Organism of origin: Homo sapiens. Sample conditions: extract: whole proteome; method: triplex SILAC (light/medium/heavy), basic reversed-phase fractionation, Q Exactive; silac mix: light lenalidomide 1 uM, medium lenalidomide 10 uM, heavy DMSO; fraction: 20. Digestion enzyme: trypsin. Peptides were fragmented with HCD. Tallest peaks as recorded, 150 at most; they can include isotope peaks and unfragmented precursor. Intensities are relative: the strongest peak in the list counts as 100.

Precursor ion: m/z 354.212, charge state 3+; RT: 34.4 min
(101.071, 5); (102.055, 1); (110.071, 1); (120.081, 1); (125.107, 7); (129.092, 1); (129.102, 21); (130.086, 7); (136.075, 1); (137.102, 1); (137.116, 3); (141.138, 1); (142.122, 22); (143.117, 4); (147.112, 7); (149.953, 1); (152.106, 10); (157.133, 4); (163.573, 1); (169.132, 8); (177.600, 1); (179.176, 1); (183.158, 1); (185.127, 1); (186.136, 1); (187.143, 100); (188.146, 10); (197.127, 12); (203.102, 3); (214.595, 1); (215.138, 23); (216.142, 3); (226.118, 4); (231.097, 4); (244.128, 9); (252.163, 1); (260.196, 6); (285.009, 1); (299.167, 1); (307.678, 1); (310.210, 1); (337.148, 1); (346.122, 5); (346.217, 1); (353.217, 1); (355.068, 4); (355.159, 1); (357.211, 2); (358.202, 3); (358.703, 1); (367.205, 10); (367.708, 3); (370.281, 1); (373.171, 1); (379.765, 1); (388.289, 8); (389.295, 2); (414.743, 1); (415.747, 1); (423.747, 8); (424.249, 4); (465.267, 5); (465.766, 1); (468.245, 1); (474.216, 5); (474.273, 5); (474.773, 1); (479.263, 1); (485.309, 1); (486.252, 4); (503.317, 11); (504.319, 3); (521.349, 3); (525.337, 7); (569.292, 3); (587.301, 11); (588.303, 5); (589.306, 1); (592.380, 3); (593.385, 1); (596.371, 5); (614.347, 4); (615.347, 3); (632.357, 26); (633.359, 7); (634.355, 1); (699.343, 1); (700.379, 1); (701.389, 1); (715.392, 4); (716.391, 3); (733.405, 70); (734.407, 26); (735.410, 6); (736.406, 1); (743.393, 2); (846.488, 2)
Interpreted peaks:
102.055 → imm E
129.102 → y1-H2O
130.086 → y1-NH3
147.112 → y1
186.136 → y3-NH3 2+
187.143 → a2
188.146 → a2 M+1
197.127 → b2-H2O
203.102 → int(TE-CO)
215.138 → b2
216.142 → b2 M+1
231.097 → int(TE)
244.128 → int(DK)
252.163 → y4 2+
260.196 → y2
307.678 → y5-H2O 2+
310.210 → b3-H2O
346.122 → int(TED)
355.159 → int(EDK-H2O)
357.211 → int(DKL)
358.202 → y6-H2O 2+
358.703 → y6-H2O 2+ M+1
367.205 → y6 2+
367.708 → y6 2+ M+1
370.281 → y3-H2O
373.171 → int(EDK)
388.289 → y3
389.295 → y3 M+1
414.743 → y7-H2O 2+
423.747 → y7 2+
424.249 → y7 2+ M+1
465.267 → y8-H2O 2+
465.766 → y8-H2O 2+ M+1
474.216 → int(TEDK)
474.273 → y8 2+
474.773 → y8 2+ M+1
485.309 → y4-H2O
486.252 → int(EDKL)
503.317 → y4
504.319 → y4 M+1
614.347 → y5-H2O
615.347 → y5-H2O M+1
632.357 → y5
633.359 → y5 M+1
715.392 → y6-H2O
716.391 → y6-H2O M+1
733.405 → y6
734.407 → y6 M+1
735.410 → y6 M+2
846.488 → y7
Call: LTLTEDKLK
Certainty: 99%
Competing matches: none close
Precursor neutral mass: 1059.614 Da
Order not fixed by the main ion series: none